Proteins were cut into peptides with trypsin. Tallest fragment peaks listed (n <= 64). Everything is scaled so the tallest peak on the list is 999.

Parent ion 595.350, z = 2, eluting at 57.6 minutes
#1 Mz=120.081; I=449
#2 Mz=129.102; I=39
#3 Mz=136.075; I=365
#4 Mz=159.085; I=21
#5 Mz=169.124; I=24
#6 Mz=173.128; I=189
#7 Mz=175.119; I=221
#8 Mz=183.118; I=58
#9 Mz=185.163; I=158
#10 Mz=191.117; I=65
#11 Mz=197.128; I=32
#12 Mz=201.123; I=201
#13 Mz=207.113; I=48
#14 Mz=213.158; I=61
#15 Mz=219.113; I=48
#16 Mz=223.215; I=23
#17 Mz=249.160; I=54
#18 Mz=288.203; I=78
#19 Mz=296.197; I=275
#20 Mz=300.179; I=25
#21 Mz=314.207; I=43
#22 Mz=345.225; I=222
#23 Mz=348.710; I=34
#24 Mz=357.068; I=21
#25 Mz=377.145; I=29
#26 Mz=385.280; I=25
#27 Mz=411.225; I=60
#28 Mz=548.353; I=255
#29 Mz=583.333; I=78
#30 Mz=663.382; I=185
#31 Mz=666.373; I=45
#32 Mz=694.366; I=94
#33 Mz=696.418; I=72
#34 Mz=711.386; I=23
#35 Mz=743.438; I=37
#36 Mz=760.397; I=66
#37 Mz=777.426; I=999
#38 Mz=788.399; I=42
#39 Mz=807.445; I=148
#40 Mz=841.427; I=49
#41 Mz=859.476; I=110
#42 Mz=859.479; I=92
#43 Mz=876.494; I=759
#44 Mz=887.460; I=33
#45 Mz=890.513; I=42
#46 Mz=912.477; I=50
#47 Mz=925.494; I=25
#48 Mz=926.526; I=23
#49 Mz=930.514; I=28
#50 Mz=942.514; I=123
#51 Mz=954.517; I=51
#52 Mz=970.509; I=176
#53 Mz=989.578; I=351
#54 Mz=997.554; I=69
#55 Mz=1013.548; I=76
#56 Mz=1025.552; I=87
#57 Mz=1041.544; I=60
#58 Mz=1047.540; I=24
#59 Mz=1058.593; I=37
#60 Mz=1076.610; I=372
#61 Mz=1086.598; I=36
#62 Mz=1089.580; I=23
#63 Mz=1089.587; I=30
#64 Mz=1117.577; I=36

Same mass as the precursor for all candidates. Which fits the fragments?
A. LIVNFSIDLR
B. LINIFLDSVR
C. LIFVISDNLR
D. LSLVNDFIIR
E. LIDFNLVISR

Option: D; peptide: LSLVNDFIIR. How many b and y ions does each candidate match? 3 for A, 2 for B, 3 for C, 10 for D and 2 for E.

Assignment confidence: 99%
Fragment ions: 175.119 = y1; 288.203 = y2; 548.353 = y4; 663.382 = y5; 777.426 = y6; 876.494 = y7; 989.578 = y8; 1076.610 = y9; 201.123 = b2; 314.207 = b3; 760.397 = y6-17; 1058.593 = y9-18; 296.197 = b3-18; 173.128 = a2; 185.163 = internal-LV-28; 213.158 = internal-LV; 377.145 = internal-NDF; 120.081 = imm(F)